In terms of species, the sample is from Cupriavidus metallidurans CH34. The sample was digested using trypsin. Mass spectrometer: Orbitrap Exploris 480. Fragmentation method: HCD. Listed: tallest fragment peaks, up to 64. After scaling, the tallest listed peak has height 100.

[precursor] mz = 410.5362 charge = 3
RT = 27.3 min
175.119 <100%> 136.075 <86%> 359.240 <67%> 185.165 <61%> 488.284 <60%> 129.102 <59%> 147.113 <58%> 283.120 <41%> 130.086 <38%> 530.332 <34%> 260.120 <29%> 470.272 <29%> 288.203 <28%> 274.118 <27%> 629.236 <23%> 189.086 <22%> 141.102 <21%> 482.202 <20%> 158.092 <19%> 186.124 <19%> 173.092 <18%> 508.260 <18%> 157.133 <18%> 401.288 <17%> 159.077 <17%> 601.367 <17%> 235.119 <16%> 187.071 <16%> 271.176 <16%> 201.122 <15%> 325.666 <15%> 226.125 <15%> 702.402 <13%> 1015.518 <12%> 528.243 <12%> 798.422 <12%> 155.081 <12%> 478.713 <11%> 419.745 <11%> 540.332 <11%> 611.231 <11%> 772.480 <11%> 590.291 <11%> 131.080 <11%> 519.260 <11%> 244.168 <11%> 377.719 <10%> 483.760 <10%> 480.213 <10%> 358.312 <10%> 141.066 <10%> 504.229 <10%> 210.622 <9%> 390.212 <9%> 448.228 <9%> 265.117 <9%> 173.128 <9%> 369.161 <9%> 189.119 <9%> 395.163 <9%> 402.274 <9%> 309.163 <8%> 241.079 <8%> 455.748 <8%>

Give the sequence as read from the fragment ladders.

The precursor has m/z 410.5362 and charge 3+, which gives a neutral mass of 1228.587 Da.

y fragments, read from the C-terminus, starting with one water and one proton (19.018):
y1 175.119: +156.101 = R
y2 288.203: +113.084 = L/I
y3 359.240: +71.037 = A
y4 488.284: +129.044 = E
y5 601.367: +113.083 = L/I
Mass difference, last y ion to MH+: 628.23 = residues not identified by this step

b ladder as read from the N-terminus, with a proton (1.007) as the base:
b ion 395.163: +394.156 = residues not identified by this step
b ion 482.202: +87.039 = S
b ion 629.236: +147.034 = M(+15.99)

Combined: [394.156]SM[Oxidation]LEALR. These steps give only the mass of each gap. Read L as L or I.

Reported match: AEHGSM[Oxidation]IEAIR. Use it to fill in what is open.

394.156: AEHG, 394.160 by calculation
The whole peptide comes to 1228.587 Da, against 1228.587 measured.

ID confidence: 99%
Assignments: 158.09: y1-17; 173.09: a2; 175.12: y1; 271.18: y2-17; 288.20: y2; 359.24: y3; 395.16: b4; 470.27: y4-18; 482.20: b5; 488.28: y4; 528.24: b10^2; 601.37: y5; 611.23: b6-18; 629.24: b6